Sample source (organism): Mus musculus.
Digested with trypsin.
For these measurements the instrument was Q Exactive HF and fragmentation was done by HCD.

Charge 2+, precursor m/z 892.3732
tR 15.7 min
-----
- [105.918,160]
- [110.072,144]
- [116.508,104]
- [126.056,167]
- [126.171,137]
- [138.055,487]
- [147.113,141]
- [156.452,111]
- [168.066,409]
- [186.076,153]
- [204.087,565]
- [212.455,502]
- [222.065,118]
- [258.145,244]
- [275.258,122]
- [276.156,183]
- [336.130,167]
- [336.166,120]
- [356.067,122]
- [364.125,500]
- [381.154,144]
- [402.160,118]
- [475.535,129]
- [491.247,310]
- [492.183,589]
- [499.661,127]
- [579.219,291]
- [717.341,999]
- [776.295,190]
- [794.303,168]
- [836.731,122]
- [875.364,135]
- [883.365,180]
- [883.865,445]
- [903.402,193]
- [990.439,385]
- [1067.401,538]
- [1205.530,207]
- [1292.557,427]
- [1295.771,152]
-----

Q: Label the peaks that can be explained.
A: y1 +K at 147.113, y2 +E at 276.156, y4 +SQ at 491.247, y6 +PE at 717.341, y8 +GE at 903.402, y9 +S at 990.439, y11 +SQ at 1205.530, y12 +S at 1292.557, b3 +[Gln->pyro-Glu]-QDH at 364.125, b4 +Q at 492.183, b5 +S at 579.219, b7 +SQ at 794.303, b10 +SGE at 1067.401, y2-H2O at 258.145, b7-H2O at 776.295, a3 at 336.130, prec-H2O++ at 883.365, prec-NH3++ at 883.865, int. DHQ at 381.154, int. QSGE at 402.160, immonium H at 110.072

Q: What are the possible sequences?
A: [Gln->pyro-Glu]-QDHQSSQSGEPESQEK (99%)